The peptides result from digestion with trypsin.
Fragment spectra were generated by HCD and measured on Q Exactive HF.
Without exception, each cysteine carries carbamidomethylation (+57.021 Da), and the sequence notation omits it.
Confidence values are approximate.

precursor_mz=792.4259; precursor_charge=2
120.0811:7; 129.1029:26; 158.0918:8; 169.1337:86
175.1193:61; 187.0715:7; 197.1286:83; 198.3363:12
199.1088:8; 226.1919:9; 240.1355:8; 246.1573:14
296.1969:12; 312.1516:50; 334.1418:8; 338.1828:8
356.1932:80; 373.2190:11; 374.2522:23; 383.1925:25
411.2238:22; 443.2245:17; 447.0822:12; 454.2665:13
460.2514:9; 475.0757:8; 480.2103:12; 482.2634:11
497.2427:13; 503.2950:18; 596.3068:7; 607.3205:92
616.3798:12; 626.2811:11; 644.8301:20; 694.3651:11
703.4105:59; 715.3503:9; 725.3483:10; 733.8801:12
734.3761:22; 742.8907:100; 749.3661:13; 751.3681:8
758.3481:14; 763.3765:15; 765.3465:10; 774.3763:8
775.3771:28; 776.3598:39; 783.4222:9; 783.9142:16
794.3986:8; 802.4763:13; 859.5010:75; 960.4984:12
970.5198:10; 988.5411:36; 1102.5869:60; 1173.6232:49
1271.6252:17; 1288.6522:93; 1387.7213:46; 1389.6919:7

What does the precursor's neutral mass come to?
By the relation M = (m/z − 1.00728) × 2, M is 1582.837 Da.

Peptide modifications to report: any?
No, nothing to report.

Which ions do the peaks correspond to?
175.1193 y1 +R; 246.1573 y2 +A; 374.2522 y3 +K; 503.2950 y4 +E; 616.3798 y5 +I; 703.4105 y6 +S; 802.4763 y7 +V; 859.5010 y8 +G; 988.5411 y9 +E; 1102.5869 y10 +N; 1173.6232 y11 +A; 1288.6522 y12 +D; 644.8301 y12^2; 1387.7213 y13 +V; 694.3651 y13^2; 742.8907 y14^2 +P; 197.1286 b2 +VP; 296.1969 b3 +V; 411.2238 b4 +D; 482.2634 b5 +A; 596.3068 b6 +N; 725.3483 b7 +E; 158.0918 y1-17; 1271.6252 y12-17; 733.8801 y14-18^2; 734.3761 y14-17^2; 765.3465 b8-17; 169.1337 a2; 454.2665 a5; 783.4222 precursor-18^2; 783.9142 precursor-17^2; 187.0715 internal DA; 383.1925 internal PVDA; 626.2811 internal PVDANE

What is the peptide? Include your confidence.
VPVDANEGVSIEKAR, probability 0.99

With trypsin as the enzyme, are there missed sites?
1, C-terminal to K13.